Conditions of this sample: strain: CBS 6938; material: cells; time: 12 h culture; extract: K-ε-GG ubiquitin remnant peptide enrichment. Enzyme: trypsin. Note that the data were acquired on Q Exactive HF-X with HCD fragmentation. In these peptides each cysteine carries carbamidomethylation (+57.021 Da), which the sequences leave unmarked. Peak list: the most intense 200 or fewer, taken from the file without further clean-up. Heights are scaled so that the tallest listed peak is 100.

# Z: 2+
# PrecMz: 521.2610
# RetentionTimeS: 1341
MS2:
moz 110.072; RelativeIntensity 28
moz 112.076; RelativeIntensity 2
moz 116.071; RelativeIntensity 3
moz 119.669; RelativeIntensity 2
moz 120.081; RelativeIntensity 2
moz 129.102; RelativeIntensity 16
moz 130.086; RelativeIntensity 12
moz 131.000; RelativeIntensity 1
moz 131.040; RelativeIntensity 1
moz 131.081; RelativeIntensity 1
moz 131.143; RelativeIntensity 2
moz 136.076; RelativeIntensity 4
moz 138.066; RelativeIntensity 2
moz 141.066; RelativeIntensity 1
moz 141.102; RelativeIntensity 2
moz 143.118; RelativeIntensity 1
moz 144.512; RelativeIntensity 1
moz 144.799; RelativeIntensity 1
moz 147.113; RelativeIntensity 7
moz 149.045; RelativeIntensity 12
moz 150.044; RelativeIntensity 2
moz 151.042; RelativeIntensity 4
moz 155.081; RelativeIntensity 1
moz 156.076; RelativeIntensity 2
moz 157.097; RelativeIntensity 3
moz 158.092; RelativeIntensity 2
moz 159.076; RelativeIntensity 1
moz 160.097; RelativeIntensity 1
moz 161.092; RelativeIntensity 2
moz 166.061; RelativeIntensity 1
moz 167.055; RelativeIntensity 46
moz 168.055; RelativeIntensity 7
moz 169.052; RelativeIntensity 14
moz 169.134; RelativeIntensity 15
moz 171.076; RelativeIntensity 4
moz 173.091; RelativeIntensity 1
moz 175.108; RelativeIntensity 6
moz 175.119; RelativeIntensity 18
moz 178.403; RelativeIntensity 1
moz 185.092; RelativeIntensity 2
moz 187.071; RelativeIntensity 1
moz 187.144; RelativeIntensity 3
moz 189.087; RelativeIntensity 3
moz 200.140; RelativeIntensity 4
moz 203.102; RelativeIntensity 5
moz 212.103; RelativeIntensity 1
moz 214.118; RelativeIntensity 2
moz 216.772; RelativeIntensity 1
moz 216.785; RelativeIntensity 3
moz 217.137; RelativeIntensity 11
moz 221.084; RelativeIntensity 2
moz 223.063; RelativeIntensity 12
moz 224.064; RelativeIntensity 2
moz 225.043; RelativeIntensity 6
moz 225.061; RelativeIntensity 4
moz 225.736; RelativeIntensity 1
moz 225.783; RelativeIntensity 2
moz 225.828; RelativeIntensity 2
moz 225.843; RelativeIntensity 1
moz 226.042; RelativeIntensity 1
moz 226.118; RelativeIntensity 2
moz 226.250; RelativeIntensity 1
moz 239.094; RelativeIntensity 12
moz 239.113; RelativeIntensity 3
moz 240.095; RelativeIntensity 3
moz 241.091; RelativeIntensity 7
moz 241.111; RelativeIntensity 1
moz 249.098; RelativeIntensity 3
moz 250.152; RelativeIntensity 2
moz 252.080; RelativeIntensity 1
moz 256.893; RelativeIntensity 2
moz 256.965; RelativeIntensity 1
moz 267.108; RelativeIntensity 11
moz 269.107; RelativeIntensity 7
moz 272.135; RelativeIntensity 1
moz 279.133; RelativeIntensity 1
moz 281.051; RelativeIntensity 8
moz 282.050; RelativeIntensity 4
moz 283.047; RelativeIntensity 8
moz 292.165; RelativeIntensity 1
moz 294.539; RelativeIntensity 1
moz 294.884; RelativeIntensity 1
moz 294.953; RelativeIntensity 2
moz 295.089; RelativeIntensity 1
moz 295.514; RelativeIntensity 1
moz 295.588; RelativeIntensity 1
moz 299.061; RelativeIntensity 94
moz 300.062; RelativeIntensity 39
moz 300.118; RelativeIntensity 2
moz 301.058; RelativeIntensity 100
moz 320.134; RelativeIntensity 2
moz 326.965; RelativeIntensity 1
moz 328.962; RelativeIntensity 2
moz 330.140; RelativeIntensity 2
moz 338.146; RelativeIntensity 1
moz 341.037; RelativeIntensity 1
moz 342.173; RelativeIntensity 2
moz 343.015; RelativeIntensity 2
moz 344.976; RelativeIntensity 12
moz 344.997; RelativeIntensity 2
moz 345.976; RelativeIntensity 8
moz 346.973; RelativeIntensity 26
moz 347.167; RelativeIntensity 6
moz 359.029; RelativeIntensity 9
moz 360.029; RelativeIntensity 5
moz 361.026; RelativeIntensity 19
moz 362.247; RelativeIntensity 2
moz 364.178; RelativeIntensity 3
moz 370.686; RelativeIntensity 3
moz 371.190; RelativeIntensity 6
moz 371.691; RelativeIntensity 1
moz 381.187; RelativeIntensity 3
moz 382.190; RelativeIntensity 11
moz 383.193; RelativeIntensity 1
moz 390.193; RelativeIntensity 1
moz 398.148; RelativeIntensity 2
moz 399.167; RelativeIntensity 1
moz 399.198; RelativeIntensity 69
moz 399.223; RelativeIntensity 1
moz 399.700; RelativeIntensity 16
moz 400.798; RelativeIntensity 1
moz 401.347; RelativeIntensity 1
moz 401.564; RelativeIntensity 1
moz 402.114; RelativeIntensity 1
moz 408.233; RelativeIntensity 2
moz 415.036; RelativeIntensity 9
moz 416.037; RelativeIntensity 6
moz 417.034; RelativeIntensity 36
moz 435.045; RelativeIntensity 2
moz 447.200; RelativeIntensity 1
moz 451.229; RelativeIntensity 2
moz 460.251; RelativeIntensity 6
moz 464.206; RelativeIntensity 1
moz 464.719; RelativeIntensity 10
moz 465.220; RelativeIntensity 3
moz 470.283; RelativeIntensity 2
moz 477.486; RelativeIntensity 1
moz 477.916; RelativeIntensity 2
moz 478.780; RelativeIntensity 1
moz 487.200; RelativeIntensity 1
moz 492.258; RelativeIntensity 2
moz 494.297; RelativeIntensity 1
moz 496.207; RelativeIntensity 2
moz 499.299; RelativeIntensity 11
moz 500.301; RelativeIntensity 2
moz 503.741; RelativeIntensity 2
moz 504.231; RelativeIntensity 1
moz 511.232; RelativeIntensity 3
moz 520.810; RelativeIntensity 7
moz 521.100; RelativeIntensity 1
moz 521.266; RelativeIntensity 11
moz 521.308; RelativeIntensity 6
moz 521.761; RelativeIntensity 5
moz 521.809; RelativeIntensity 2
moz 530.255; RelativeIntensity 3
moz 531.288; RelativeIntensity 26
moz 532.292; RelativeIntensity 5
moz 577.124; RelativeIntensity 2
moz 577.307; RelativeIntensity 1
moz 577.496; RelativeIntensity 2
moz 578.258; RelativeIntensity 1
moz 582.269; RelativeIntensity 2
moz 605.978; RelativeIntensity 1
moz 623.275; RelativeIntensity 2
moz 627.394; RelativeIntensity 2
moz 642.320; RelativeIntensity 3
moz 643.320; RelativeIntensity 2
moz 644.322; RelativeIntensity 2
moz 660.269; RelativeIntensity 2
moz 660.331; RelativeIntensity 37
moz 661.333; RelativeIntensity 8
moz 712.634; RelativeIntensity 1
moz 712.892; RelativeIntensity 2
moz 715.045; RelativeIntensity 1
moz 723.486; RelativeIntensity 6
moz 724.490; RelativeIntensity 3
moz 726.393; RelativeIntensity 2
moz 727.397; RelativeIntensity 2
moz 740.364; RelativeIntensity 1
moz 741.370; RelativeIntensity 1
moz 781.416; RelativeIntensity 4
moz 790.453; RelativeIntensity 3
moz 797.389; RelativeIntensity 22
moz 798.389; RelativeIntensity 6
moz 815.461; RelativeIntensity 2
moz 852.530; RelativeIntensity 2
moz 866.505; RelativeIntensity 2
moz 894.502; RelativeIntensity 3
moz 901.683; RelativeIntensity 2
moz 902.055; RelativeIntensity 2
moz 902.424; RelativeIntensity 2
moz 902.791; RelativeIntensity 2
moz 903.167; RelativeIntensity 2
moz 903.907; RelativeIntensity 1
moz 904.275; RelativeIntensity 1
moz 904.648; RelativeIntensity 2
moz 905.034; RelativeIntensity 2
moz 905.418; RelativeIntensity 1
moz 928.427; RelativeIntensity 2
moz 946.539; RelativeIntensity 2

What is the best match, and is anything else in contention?
LMHEAIGDR
Estimated probability: 99%

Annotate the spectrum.
110.072 (imm H), 158.092 (y1-NH3), 175.119 (y1), 217.137 (a2), 272.135 (y2-H2O), 320.134 (int. HEA-H2O), 330.140 (y3-NH3), 338.146 (int. HEA), 347.167 (y3), 364.178 (b3-H2O), 371.190 (int. EAIG), 382.190 (b3), 383.193 (b3+i), 390.193 (y7-H2O^2), 398.148 (int. MHE), 399.198 (y7^2), 399.700 (y7^2+i), 451.229 (int. HEAI), 460.251 (y4), 464.719 (y8^2), 465.220 (y8^2+i), 511.232 (b4), 531.288 (y5), 532.292 (y5+i), 582.269 (b5), 642.320 (y6-H2O), 643.320 (y6-H2O+i), 660.331 (y6), 661.333 (y6+i), 797.389 (y7), 798.389 (y7+i), 928.427 (y8)

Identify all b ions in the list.
b3, b4 and b5.